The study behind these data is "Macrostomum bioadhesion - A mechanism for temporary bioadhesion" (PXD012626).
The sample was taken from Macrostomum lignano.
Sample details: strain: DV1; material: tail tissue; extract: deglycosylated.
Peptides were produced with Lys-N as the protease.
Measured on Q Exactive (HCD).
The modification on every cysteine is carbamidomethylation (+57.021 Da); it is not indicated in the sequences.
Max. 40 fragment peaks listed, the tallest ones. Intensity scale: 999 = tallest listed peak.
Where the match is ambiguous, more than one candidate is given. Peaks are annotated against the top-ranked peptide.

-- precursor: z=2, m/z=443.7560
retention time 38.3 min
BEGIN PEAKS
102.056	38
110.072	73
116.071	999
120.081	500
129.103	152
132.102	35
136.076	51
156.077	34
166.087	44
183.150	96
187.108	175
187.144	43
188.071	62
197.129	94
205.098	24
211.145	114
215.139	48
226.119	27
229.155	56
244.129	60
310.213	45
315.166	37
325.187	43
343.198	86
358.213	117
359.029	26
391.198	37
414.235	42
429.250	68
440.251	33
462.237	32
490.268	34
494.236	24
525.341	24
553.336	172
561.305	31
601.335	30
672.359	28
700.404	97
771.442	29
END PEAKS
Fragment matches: 116.071 -> y1 +P; 187.108 -> y2 +A; 244.129 -> b2 +KD; 343.198 -> b3 +V; 440.251 -> b4 +P; 553.336 -> b5 +I; 700.404 -> b6 +F; 771.442 -> b7 +A; 429.250 -> y4-H2O; 226.119 -> b2-H2O; 325.187 -> b3-H2O; 525.341 -> a5; 183.150 -> int PI-CO; 197.129 -> int VP; 211.145 -> int PI; 310.213 -> int VPI; 358.213 -> int PIF; 120.081 -> immonium F
Peptide: KDVPIFAP
Confidence: 99%
Modified residues: none
Error: +1.6 ppm
Observed mass: 885.497 Da